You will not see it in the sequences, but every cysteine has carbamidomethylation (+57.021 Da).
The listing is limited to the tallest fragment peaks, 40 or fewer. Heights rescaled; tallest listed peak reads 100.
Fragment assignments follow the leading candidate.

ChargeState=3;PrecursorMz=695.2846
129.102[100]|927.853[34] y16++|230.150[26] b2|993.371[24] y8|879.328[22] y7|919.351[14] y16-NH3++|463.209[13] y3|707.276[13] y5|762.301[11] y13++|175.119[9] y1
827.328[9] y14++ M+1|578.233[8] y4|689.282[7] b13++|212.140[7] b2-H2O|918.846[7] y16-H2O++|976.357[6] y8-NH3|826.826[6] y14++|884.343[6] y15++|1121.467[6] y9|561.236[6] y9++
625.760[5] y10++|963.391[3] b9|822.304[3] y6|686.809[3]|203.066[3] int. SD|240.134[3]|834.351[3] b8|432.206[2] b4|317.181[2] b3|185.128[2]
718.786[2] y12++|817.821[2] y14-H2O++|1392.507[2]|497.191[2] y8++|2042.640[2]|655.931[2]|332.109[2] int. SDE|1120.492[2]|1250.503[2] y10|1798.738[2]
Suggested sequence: TKSDESGEEKNGDEDCQR
Posterior probability: 0.99
Mods: only the fixed ones
Elemental formula: C78H126N26O39S
Calculated monoisotopic mass: 2082.8396 Da
Precursor mass error: -3.7 ppm
Intensity explained: 69%
Backbone bonds with an ion: 14 of 17
Protein: La-related protein 1 (LARP1, Q6PKG0)
Location: 223-240

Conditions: Sampled organism(s): Homo sapiens. Digestion of the proteins employed trypsin. How were the ions fragmented? By HCD.